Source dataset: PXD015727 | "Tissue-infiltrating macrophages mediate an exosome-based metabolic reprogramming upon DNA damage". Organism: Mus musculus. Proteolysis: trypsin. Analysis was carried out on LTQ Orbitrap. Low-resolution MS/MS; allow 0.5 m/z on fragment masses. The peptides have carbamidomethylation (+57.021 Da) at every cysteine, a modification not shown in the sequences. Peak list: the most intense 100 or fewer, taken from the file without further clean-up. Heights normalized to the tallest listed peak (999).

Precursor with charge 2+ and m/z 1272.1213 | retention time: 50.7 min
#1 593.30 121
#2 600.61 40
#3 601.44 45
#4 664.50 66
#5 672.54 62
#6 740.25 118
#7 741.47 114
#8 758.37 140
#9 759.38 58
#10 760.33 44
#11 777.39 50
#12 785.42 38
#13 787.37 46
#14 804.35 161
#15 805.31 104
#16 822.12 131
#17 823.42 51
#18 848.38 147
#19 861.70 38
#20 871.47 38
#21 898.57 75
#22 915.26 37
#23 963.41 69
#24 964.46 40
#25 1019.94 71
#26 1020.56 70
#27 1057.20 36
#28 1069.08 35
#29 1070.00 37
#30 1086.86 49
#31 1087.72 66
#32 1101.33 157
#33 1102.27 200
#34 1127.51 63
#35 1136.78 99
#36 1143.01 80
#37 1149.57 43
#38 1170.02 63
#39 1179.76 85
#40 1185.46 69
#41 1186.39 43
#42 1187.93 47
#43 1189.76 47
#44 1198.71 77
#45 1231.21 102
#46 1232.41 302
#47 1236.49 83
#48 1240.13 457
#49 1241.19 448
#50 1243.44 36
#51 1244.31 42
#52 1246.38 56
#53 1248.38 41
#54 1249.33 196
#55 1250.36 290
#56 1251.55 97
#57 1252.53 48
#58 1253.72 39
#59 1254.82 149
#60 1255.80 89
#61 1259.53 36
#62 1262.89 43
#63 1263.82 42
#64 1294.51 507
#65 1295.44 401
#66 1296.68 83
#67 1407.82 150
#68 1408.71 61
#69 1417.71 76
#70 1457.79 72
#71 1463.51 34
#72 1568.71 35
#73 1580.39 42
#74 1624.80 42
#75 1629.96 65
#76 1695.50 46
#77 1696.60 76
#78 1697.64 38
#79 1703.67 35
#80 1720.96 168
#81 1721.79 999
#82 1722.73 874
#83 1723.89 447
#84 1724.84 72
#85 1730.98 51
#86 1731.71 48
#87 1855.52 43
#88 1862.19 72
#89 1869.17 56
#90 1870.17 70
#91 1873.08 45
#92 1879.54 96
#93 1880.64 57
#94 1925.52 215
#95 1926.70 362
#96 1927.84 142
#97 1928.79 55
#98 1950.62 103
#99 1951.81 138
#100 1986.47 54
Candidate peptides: {"GQGVYLGM(+15.99)PGCLPAYDALAGEFIK": "99%"}
Chemical formula: C115H175N27O34S2 | Cleavages seen: 15 of 23 | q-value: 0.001 | Neutral mass: 2542.228 Da
Peak identities: 593.30 y5; 777.39 y7; 804.35 b8-H2O; 822.12 b8; 848.38 y8; 963.41 y9; 964.46 y9 13C; 1019.94 y19++; 1101.33 y20++; 1179.76 y22++; 1232.41 b12-NH3; 1243.44 y23++; 1249.33 b12; 1294.51 y12; 1295.44 y12 13C; 1407.82 y13; 1408.71 y13 13C; 1417.71 b14; 1624.80 y15; 1695.50 b16; 1703.67 y16-H2O; 1721.79 y16; 1722.73 y16 13C; 1879.54 b18; 1880.64 b18 13C; 1925.52 y18; 1950.62 b19; 1951.81 b19 13C